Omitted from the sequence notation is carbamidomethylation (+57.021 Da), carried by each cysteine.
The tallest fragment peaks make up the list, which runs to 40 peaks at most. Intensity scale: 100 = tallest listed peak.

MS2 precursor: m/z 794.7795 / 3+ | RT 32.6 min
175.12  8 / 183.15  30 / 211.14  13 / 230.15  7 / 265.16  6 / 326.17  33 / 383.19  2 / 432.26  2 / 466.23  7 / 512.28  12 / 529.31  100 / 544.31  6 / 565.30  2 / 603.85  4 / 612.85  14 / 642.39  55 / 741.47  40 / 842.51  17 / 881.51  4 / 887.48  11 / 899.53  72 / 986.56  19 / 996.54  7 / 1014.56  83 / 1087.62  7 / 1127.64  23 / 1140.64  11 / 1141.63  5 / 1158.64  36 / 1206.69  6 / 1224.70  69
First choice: TKEGKTELVTAPLDGTVLPGVTR [0.99]
Mass error: +0.0 ppm; Intensity explained: 96%; Bond coverage: 14 of 22; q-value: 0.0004; Precursor neutral mass: 2381.317 Da
Peak annotations: 175.12 is y1, 432.26 is y4, 529.31 is y5, 265.16 is y5^2+, 642.39 is y6, 741.47 is y7, 842.51 is y8, 899.53 is y9, 1014.56 is y10, 1127.64 is y11, 1224.70 is y12, 612.85 is y12^2+, 230.15 is b2, 544.31 is b5, 887.48 is b8, 986.56 is b9, 1158.64 is b11, 512.28 is y5-NH3, 881.51 is y9-H2O, 996.54 is y10-H2O, 1206.69 is y12-H2O, 603.85 is y12-H2O^2+, 183.15 is int. PL-CO, 211.14 is int. PL, 326.17 is int. PLD, 383.19 is int. PLDG

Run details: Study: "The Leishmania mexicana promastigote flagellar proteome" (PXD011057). Taxonomy: Leishmania mexicana MHOM/GT/2001/U1103. Conditions of this sample: run type: fraction series; time: promastigote stage; material: deflagellated cell bodies; extract: detergent-soluble (1% octylglucoside supernatant); fraction: gel slice 3. Proteins were digested with trypsin. Instrument for these spectra: Q Exactive.